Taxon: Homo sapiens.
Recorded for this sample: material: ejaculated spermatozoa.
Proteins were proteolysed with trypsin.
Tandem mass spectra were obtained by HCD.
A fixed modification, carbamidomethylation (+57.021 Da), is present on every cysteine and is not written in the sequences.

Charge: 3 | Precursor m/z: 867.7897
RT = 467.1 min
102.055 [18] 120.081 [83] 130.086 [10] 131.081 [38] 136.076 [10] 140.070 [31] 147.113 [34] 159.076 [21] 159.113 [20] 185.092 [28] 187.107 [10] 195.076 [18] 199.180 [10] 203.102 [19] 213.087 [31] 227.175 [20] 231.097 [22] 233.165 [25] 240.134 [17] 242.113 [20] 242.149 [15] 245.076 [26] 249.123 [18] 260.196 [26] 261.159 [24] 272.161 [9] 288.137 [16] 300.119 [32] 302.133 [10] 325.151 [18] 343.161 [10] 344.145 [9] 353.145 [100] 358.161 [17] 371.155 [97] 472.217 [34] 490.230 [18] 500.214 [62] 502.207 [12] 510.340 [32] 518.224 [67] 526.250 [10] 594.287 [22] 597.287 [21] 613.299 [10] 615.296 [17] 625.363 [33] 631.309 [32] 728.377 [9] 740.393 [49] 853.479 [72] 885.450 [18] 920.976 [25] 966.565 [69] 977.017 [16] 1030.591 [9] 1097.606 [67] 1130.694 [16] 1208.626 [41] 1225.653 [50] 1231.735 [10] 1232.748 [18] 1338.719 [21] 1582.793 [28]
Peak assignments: 147.113 (y1), 260.196 (y2), 510.340 (y4), 625.363 (y5), 740.393 (y6), 853.479 (y7), 966.565 (y8), 1097.606 (y9), 1225.653 (y10), 1338.719 (y11), 1582.793 (y13), 977.017 (y17++), 231.097 (b2), 130.086 (y1-NH3), 1208.626 (y10-NH3), 213.087 (b2-H2O), 371.155 (b4-H2O), 518.224 (b5-H2O), 631.309 (b6-H2O), 102.055 (a1), 203.102 (a2), 131.081 (internal TG-CO), 159.076 (internal TG), 159.113 (internal SV-CO), 187.107 (internal SV), 199.180 (internal IL-CO), 227.175 (internal IL), 233.165 (internal FI-CO), 242.149 (internal IQ), 245.076 (internal DE), 249.123 (internal TF), 261.159 (internal FI), 272.161 (internal LAS), 302.133 (internal SVD), 344.145 (internal VDE), 358.161 (internal DEI), 120.081 (immonium F)
Peptide: ETGTFILASVDEIQMLLDDHIIK (prob. 0.99)
PTMs: none
Formula: C116H189N27O38S
Precursor error: +2.5 ppm
Backbone bonds with an ion: 13 of 22
Protein's organism: Homo sapiens
Order taken from the database: E1-T2, G3-I6, L7-V10, D11-E12, H20-I21